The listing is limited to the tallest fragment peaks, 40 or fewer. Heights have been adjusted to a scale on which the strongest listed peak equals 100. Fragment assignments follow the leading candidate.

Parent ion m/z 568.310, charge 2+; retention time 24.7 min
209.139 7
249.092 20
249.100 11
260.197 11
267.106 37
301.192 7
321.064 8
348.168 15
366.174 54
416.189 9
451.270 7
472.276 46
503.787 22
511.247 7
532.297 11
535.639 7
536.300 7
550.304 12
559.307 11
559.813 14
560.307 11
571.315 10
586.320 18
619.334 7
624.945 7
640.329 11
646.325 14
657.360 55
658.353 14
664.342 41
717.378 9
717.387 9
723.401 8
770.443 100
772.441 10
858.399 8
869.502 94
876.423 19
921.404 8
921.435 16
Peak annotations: 260.197 (y2+ +LK); 472.276 (y4+ +PD); 586.320 (y5+ +N); 657.360 (y6+ +A); 770.443 (y7+ +I); 869.502 (y8+ +V); 503.787 (y9++ +H); 267.106 (b2+ +EH); 366.174 (b3+ +V); 550.304 (b5+ +IA); 664.342 (b6+ +N); 876.423 (b8+ +PD); 640.329 (y6-NH3+); 249.100 (b2-H2O+); 348.168 (b3-H2O+); 646.325 (b6-H2O+); 858.399 (b8-H2O+); 559.307 (precursor-H2O++); 559.813 (precursor-H2O++ M+1)
Ranking:
1) EHVIANPDLK (almost certain, 99%)
Mods: none; Elemental formula: C50H82N14O16; Monoisotopic mass: 1134.6033 Da; Explained intensity: 75%; Cleavages seen: 7 of 9; Organism: Candidatus Lokiarchaeum; Neutral mass: 1134.605 Da

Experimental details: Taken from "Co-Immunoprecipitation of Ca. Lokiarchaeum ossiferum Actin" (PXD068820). Sample source (organism): Candidatus Lokiarchaeum ossiferum. Sample details: material: formaldehyde-crosslinked cell lysate; treatment: IgG beads (control); extract: immunoprecipitation, on-bead digest. The proteins underwent trypsin digestion. Acquisition was done on timsTOF HT.